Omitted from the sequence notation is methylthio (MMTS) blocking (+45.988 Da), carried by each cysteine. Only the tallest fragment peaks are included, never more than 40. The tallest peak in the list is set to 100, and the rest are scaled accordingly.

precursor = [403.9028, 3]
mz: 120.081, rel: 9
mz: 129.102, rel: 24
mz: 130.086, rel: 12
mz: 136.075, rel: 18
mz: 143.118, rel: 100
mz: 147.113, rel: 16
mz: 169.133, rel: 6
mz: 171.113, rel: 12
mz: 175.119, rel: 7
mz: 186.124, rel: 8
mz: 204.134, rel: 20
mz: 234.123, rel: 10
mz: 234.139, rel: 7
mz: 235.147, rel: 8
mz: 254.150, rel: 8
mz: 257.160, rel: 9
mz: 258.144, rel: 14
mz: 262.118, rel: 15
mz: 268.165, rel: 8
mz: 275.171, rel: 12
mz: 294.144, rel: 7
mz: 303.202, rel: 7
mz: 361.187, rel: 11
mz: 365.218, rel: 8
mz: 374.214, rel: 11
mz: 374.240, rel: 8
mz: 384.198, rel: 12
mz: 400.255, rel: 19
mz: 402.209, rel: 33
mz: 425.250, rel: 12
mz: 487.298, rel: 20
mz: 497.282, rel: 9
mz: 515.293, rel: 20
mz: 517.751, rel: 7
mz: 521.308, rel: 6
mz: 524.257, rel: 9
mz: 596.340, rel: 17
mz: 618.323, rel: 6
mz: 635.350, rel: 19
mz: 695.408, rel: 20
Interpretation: RTGSIVD[Dehydrated]VPVGK (85%)
Mods: dehydration on D7 | Calculated mass: 1208.6877 Da | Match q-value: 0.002 | Species: Marchantia polymorpha | Measured neutral mass: 1208.687 Da
Annotated peaks: 402.209 b4 | 129.102 y1-H2O | 695.408 y7 | 487.298 a5 | 515.293 b5 | 204.134 y2 | 400.255 y4 | 596.340 y6 | 147.113 y1 | 258.144 internal GSI | 130.086 y1-NH3 | 384.198 b4-H2O | 374.214 a4 | 497.282 b5-H2O | 254.150 internal PVG | 186.124 y2-H2O | 303.202 y3 | 294.144 internal D[Dehydrated]VP

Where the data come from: The sample under study is from Marchantia polymorpha. The enzyme used for digestion was trypsin. MS2 spectra: HCD, acquired on Orbitrap Exploris 480.